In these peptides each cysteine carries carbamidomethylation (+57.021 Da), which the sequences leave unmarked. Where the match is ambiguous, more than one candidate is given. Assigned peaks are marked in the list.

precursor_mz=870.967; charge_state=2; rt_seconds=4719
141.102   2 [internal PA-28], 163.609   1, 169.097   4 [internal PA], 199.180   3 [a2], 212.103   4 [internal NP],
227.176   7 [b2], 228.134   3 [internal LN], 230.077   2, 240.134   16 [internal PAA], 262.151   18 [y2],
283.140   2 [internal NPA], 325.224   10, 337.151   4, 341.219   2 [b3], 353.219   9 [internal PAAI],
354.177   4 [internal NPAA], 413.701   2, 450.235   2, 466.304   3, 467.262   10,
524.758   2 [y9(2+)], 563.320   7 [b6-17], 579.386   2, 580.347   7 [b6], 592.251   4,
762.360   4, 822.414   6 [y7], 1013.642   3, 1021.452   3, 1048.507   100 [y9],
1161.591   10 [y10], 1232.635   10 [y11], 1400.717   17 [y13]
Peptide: ILNPAAIPEGQFIDSR
Assignment confidence: probable
Share of listed intensity explained: 82% | Bonds covered: 7 of 15 | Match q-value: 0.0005 | Stretches of unproven order: P4-A5, P8-E9, G10-D14, S15-R16

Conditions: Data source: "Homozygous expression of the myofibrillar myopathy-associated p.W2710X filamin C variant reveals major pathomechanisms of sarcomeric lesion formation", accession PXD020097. Organism: Mus musculus. Sample conditions: material: soleus muscle fiber sarcoplasm, laser-microdissected; extract: tryptic digest. Protein cleavage by trypsin. The instrument used was Q Exactive.